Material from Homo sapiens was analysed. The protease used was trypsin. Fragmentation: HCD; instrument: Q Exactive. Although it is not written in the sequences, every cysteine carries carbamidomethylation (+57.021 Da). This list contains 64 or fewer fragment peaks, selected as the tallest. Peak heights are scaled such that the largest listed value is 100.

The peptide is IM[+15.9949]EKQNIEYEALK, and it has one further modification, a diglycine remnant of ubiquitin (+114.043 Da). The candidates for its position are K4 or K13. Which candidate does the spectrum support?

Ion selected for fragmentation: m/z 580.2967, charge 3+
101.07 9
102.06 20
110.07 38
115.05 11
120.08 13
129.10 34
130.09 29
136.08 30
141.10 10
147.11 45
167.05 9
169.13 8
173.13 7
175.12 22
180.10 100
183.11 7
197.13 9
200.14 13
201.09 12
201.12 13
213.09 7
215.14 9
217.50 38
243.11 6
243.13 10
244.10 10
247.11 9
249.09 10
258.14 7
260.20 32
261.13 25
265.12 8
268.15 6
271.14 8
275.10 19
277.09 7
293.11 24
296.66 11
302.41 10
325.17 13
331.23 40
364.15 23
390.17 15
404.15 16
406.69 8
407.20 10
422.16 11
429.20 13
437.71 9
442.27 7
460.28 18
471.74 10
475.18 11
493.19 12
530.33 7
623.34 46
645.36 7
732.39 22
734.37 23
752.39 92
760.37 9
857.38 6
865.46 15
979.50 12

Judged by y(1) at 147.11, y(5) at 623.34 and y(6) at 752.39, the fit is to K4 and not to K13. The site is K4, that is, IM[+15.9949]EK[+114.0429]QNIEYEALK.

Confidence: firm
Peak assignments: y(1) at 147.11, y(2) at 260.20, y(3) at 331.23, y(4) at 460.28, y(5) at 623.34, y(6) at 752.39, y(7) at 865.46, y(8) at 979.50, b(2) at 261.13, b(3) at 390.17, b(5) at 760.37, b(6)++ at 437.71, y(1)-H2O at 129.10, y(1)-NH3 at 130.09, y(4)-H2O at 442.27, y(6)-H2O at 734.37, b(2)-CH4SO at 197.13, b(6)-NH3 at 857.38, b(6)-NH3++ at 429.20, internal EA at 201.09, internal IE-CO at 215.14, internal QN at 243.11, internal IE at 243.13, internal M[+15.9949]E-CO at 249.09, internal EY-CO at 265.12, internal EY-H2O at 275.10, internal M[+15.9949]E at 277.09, internal EY at 293.11, internal YEA at 364.15, internal EYE-H2O at 404.15, internal EYE at 422.16, internal EYEA at 493.19, Q immonium at 101.07, E immonium at 102.06, Y immonium at 136.08